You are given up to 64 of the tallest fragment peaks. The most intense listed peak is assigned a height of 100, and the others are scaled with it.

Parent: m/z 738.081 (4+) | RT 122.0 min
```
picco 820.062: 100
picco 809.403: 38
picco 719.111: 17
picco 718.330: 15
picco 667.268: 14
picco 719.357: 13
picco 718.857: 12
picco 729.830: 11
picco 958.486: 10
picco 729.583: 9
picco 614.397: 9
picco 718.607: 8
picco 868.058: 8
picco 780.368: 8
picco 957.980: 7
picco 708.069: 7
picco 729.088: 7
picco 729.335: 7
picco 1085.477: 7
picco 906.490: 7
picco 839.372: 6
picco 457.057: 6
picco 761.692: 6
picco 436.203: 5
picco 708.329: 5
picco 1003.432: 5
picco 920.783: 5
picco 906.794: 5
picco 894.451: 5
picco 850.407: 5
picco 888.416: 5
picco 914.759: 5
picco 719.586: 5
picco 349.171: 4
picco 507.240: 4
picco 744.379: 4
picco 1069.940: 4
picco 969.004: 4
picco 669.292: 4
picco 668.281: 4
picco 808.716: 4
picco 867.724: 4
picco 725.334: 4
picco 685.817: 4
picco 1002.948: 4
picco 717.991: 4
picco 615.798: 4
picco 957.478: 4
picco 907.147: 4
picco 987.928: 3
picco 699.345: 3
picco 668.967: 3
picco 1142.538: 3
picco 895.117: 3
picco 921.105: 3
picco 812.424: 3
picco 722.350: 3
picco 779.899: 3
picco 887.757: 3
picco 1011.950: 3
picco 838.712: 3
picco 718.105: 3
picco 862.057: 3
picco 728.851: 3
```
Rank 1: RGTDPATLYC(+57.02)INFSHDSSFLC(+57.02)ASSDK
P(correct): 90%
PTMs: carbamidomethylation on C10 and carbamidomethylation on C21
Molecular formula: C125H189N35O44S2
Monoisotopic mass: 2948.3069 Da
Matched intensity: 20%
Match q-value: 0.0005
Neutral mass: 2948.295 Da
Marked peaks: {"y3": 349.171, "y4": 436.203, "y5": 507.240, "y6": 667.268, "y7": 780.368, "y17^2": 987.928, "b7": 699.345, "b8": 812.424, "b18^2": 1011.950, "b19^2": 1085.477, "b20^3": 761.692, "b22^3": 838.712, "b23^3": 867.724, "y12-H2O^2": 668.281, "b9-H2O": 957.478, "b11-H2O^2": 615.798, "b18-H2O^2": 1002.948, "b18-NH3^2": 1003.432, "b23^3 M+1": 868.058}

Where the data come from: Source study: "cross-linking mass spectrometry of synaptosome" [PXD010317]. The sample analysed here came from Mus musculus. Sample conditions: run type: fraction series; strain: C57BL/6; material: hippocampus; extract: synaptosome fraction; treatment: DSSO cross-linking; fraction: SCX fraction 17. Digestion protease: trypsin. Acquisition: CID on LTQ Orbitrap Elite.